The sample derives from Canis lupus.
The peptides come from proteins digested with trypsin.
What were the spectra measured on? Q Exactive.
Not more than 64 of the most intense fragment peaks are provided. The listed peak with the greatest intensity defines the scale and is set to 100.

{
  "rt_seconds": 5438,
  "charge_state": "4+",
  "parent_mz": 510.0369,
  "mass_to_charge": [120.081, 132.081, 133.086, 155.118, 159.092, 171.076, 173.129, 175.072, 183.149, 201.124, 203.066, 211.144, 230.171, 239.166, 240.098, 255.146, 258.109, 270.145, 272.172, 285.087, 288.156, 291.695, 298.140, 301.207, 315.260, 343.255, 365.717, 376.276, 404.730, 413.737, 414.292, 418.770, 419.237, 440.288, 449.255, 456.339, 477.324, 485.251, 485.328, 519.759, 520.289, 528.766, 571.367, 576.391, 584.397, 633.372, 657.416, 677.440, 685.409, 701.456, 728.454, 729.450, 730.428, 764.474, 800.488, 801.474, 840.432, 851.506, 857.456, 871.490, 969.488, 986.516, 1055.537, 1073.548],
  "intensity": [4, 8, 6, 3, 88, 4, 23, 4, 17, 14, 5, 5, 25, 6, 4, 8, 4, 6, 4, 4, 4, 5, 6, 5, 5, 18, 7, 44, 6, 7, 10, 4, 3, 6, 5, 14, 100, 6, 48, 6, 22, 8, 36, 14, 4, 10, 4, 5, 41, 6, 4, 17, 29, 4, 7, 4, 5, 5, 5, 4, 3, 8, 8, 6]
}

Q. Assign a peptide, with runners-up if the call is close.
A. (+229.16)-LLDNWDSLSSTVTK(+229.16) 99%

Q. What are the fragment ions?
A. 159.092 (imm. W) | 173.129 (internal SL-CO) | 175.072 (internal SS) | 201.124 (internal SL) | 203.066 (internal DS) | 230.171 (intact tag) | 239.166 (y2++) | 270.145 (internal SLS-H2O) | 288.156 (internal SLS) | 315.260 (a1) | 343.255 (b1) | 376.276 (y1) | 456.339 (b2) | 477.324 (y2) | 571.367 (b3) | 576.391 (y3) | 657.416 (a4) | 677.440 (y4) | 685.409 (b4) | 764.474 (y5) | 851.506 (y6) | 871.490 (b5) | 969.488 (b6-NH3) | 986.516 (b6) | 1055.537 (b7-H2O) | 1073.548 (b7)

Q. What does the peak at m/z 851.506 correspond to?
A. What appears at m/z 851.506 is y6, namely the last 6 residues (SSTVTK), charge 1+.

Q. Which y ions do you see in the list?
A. y1, y2, y3, y4, y5 and y6.

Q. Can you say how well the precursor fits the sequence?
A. Using the theoretical m/z of 510.0372, one obtains an error of -0.5 ppm.

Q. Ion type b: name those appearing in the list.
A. b1, b2, b3, b4, b5, b6 and b7.